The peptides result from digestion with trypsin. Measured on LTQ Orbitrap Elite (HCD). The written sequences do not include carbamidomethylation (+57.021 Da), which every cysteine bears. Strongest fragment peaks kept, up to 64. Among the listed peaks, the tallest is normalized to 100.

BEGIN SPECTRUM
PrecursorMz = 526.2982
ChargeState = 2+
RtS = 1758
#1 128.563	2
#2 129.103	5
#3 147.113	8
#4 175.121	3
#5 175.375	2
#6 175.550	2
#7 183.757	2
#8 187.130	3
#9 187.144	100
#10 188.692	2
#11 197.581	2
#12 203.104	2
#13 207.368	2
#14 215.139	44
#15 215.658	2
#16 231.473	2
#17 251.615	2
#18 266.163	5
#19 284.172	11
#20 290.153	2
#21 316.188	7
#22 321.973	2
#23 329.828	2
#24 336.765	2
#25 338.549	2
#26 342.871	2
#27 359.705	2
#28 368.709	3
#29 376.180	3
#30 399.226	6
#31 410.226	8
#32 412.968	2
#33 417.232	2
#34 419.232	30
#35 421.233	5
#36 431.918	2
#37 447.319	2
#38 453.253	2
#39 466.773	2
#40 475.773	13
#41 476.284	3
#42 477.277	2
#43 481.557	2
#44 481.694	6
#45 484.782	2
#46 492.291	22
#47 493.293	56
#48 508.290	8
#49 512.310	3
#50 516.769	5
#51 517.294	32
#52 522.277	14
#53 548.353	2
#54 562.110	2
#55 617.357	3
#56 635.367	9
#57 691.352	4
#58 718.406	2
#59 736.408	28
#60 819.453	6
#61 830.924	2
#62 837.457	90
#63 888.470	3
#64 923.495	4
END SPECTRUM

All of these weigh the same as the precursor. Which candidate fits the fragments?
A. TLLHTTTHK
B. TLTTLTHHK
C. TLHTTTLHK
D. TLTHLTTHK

Answer: B
Totals of matched b and y ions: 7 for A, 14 for B, 7 for C and 10 for D.

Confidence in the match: 0.99
Fragment assignments:
- 129.103: y1-H2O
- 147.113: y1
- 187.144: a2
- 203.104: int(TT)
- 215.139: b2
- 266.163: y2-H2O
- 284.172: y2
- 316.188: b3
- 359.705: y6-H2O²⁺
- 368.709: y6²⁺
- 399.226: b4-H2O
- 410.226: y7-H2O²⁺
- 417.232: b4
- 419.232: y7²⁺
- 421.233: y3
- 453.253: b8²⁺
- 466.773: y8-H2O²⁺
- 475.773: y8²⁺
- 512.310: b5-H2O
- 517.294: precursor-H2O²⁺
- 522.277: y4
- 617.357: y5-H2O
- 635.367: y5
- 718.406: y6-H2O
- 736.408: y6
- 819.453: y7-H2O
- 837.457: y7